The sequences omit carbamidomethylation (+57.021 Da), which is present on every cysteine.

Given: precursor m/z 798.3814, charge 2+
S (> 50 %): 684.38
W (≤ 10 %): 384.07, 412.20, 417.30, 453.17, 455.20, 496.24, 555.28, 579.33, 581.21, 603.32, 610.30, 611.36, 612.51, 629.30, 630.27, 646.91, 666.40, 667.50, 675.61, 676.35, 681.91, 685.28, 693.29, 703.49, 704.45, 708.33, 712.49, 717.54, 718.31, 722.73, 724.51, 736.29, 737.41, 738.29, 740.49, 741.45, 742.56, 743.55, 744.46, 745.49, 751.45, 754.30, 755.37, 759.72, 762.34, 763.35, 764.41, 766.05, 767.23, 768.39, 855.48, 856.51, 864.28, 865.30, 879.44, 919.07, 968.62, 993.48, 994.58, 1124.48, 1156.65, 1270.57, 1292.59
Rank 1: DLPNYNWNSFGLR
Confidence: almost certain, 99%
Lower-ranked matches: none close
Modified residues: none; Elemental formula: C73H102N20O21; Calculated mass: 1594.7528 Da; Intensity explained: 48%; Bonds covered: 6 of 12; Neutral mass: 1594.748 Da; Stretches of unproven order: D1-L2, P3-N4, S9-R13
Labelled peaks:
ion	m/z
y11²⁺	684.38
y11-H2O²⁺	675.61
y8	993.48
y7	879.44
y6-NH3	676.35
y6	693.29
b5	603.32
y5	579.33
y9	1156.65
y8 iso1	994.58

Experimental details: Taxonomy: Homo sapiens. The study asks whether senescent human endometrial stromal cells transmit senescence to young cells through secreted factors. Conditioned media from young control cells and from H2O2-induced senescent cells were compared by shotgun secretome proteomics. Experimental condition: strain: endometrial stromal cells from menstrual blood; material: conditioned medium (secretome); treatment: sublethal H2O2 oxidative stress (senescent); time: 7 days after oxidative stress; medium: serum-free DMEM/F12, 16 h conditioning. The proteins underwent trypsin digestion. Data were collected on LTQ Orbitrap Velos. The fragment scans are low resolution (about ±0.5 m/z).